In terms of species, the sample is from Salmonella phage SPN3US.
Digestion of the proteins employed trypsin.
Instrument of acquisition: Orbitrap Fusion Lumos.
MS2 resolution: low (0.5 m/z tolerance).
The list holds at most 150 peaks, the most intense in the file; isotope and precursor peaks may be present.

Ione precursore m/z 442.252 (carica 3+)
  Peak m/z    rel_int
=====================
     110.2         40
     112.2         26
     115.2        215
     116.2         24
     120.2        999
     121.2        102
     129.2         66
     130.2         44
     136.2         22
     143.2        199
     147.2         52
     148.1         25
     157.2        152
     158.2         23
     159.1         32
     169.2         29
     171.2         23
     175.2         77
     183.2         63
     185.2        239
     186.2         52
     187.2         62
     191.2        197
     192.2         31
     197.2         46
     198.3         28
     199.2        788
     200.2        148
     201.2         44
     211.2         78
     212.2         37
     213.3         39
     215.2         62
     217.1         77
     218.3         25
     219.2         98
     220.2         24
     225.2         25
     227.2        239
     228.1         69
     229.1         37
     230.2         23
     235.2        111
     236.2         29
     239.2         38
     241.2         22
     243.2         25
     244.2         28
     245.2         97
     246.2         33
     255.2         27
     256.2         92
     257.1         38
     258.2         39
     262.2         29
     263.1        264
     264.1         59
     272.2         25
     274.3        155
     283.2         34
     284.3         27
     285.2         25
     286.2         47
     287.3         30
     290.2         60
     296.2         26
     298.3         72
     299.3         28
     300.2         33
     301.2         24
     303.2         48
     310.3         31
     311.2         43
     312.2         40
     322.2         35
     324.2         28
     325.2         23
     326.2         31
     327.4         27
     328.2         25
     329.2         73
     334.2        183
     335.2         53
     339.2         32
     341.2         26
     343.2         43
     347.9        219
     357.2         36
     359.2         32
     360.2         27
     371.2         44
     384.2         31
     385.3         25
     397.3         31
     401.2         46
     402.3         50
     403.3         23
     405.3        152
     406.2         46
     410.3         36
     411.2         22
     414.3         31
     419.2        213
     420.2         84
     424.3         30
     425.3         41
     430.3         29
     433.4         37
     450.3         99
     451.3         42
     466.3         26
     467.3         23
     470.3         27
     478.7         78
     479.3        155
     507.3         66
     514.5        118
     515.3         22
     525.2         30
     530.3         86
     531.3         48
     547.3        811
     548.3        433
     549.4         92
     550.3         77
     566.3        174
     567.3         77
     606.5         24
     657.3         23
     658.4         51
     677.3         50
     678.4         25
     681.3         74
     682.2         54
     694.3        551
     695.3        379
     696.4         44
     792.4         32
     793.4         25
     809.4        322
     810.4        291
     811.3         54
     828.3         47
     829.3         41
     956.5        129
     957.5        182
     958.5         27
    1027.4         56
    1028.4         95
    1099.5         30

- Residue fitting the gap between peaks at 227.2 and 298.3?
  Difference 71.1, in line with alanine (A) (residue mass 71.0).

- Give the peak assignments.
  303.2 [y2], 450.3 [y3], 547.3 [y4], 274.3 [y4^2], 694.3 [y5], 347.9 [y5^2], 809.4 [y6], 405.3 [y6^2], 956.5 [y7], 514.5 [y8^2], 227.2 [b2], 298.3 [b3], 185.2 [b4^2], 530.3 [y4-17], 199.2 [a2], 120.2 [imm(F)]

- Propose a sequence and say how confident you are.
  LLAAFDFPFRK
Probability: 0.99
Could also be: none

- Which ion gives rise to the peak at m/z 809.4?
  m/z: 809.4 | Ion: y6 | Description: the last 6 residues (DFPFRK), charge 1+

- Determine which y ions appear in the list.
  y2, y3, y4, y5, y6, y7 and y8.

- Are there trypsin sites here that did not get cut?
  1, on the C-terminal side of R10.